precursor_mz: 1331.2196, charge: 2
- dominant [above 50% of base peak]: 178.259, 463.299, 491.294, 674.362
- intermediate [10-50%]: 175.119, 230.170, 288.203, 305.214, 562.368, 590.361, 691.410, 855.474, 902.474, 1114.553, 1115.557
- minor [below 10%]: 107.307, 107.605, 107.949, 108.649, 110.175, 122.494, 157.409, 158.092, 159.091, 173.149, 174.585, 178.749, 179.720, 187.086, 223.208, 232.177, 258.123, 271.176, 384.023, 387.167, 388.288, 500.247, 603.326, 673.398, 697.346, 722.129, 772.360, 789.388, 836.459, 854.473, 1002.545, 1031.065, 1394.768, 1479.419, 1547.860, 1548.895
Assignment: [TMTpro]-WVTYFNK[TMTpro]PDIDAWELR
Estimated confidence: 99%
Lower-ranked matches: none
Precursor mass error: -0.1 ppm; Bonds covered: 11 of 15; Protein's organism: Mus musculus; Neutral mass: 2660.425 Da; Residues whose order the peaks leave open: F5-K7, P8-D9, W13-E14
Assignments: 158.092 -> y1-NH3, 159.091 -> immonium W, 175.119 -> y1, 258.123 -> int. AW, 271.176 -> y2-NH3, 288.203 -> y2, 305.214 -> tag ion, 387.167 -> int. AWE, 463.299 -> a1, 491.294 -> b1, 500.247 -> y8-H2O++, 562.368 -> a2, 590.361 -> b2, 603.326 -> y4, 673.398 -> b3-H2O, 674.362 -> y5, 691.410 -> b3, 772.360 -> y6-NH3, 789.388 -> y6, 836.459 -> b4-H2O, 854.473 -> b4, 902.474 -> y7, 1114.553 -> y9

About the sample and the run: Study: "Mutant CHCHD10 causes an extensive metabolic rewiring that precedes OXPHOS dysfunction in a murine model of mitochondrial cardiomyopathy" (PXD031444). This sample is of Mus musculus origin. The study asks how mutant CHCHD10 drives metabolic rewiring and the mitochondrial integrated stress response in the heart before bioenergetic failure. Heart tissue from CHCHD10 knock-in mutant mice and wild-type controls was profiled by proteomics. Recorded for this sample: material: heart. Digest: trypsin. These are HCD spectra acquired on Orbitrap Fusion Lumos.